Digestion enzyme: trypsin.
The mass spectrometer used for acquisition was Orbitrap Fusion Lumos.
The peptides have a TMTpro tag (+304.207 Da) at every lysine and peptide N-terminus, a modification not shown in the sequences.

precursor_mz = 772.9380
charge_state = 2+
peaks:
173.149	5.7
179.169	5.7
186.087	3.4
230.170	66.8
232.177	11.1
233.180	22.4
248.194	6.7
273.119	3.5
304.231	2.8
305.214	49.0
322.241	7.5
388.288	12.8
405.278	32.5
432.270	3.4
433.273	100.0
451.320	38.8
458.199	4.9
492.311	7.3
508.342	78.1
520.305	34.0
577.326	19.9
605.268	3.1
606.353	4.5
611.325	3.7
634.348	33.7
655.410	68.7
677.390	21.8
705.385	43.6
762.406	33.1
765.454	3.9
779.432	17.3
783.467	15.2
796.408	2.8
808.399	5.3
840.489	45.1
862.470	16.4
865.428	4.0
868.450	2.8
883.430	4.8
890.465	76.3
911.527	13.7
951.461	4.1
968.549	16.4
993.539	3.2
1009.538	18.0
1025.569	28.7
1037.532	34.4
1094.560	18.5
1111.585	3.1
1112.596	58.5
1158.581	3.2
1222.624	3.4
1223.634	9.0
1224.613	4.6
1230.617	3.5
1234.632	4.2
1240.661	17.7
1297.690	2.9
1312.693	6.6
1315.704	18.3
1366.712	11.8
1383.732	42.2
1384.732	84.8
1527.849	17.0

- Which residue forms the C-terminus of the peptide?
  Lysine, K.

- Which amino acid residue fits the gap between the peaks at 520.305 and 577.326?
  Gap 57.021: glycine (G), residue mass 57.021.

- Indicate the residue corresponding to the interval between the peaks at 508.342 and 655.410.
  The interval measures 147.068 and matches phenylalanine (F), residue mass 147.068.

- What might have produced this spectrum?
  QSGGAGQFGK 0.99

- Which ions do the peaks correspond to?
  186.087 (int. GQ) | 273.119 (int. SGGA) | 305.214 (cleaved tag) | 405.278 (a(1)) | 433.273 (b(1)) | 451.320 (y(1)) | 492.311 (a(2)) | 508.342 (y(2)) | 520.305 (b(2)) | 577.326 (b(3)) | 606.353 (a(4)) | 634.348 (b(4)) | 655.410 (y(3)) | 677.390 (a(5)) | 705.385 (b(5)) | 762.406 (b(6)) | 765.454 (y(4)-H2O) | 783.467 (y(4)) | 840.489 (y(5)) | 862.470 (a(7)) | 890.465 (b(7)) | 911.527 (y(6)) | 968.549 (y(7)) | 1009.538 (a(8)) | 1025.569 (y(8)) | 1037.532 (b(8)) | 1094.560 (b(9)) | 1112.596 (y(9))

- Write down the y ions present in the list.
  y1, y2, y3, y4, y5, y6, y7, y8 and y9.

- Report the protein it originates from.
  Elongation factor G, mitochondrial (Gfm1, Q8K0D5), residues 542 to 551.

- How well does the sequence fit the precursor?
  m/z calculated: 772.9375. Resulting error: +0.7 ppm.

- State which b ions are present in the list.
  b1, b2, b3, b4, b5, b6, b7, b8 and b9.